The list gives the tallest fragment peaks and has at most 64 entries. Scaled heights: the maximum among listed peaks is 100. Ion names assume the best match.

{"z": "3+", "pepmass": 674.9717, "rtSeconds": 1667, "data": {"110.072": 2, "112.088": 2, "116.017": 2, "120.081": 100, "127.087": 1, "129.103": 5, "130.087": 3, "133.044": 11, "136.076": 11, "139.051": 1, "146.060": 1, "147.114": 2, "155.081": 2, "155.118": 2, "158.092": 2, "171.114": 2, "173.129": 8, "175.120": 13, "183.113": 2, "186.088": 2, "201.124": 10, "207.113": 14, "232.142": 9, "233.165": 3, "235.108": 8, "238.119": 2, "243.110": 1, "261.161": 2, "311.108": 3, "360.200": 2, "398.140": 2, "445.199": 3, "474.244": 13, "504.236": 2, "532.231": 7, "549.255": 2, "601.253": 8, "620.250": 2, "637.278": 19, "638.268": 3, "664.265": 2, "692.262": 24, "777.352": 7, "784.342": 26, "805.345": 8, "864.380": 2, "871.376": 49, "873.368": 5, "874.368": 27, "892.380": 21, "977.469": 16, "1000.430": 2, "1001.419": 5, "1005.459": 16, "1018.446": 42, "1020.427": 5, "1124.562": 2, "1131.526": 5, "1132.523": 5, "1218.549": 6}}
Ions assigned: 112.088 [immonium R-17], 120.081 [immonium F], 133.044 [immonium C(cam)], 158.092 [y1-17], 173.129 [int(IS-28)], 175.120 [y1], 183.113 [int(IS-18)], 186.088 [int(QG)], 201.124 [int(IS)], 207.113 [int(FS-28)], 232.142 [y2], 233.165 [int(IF-28)], 235.108 [int(FS)], 243.110 [int(NQ)], 261.161 [int(IF)], 311.108 [int(FM(diox))], 360.200 [y3], 398.140 [int(SFM(diox))], 445.199 [b3], 474.244 [y4], 504.236 [a4], 532.231 [b4], 620.250 [y5-17], 637.278 [y5], 664.265 [a5], 692.262 [b5], 777.352 [a6], 784.342 [y6], 805.345 [b6], 864.380 [a7], 871.376 [y7], 874.368 [b7-18], 892.380 [b7], 977.469 [a8], 1000.430 [y8-18], 1001.419 [y8-17], 1005.459 [b8], 1018.446 [y8], 1131.526 [y9], 1132.523 [y9 isotope], 1218.549 [y10]
Proposed peptide: RQC(cam)SC(cam)ISIFSFM(diox)NQGR [0.90]
Modified residues: carbamidomethylation on C3, carbamidomethylation on C5 and dioxidation on M12 | Mass error: +3.1 ppm | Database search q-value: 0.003 | From protein: Scleritin (I1VRM5) | Precursor neutral mass: 2021.893 Da | Residues the ladder does not order: R1-C3

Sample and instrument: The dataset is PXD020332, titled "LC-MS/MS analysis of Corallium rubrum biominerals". Taxon: Corallium rubrum. Recorded for this sample: material: axial skeleton; extract: insoluble organic matrix (acetic acid insoluble); setting: aquarium-cultured colonies, 18 °C seawater. Cleavage enzyme: trypsin. Spectra were acquired on Q Exactive HF.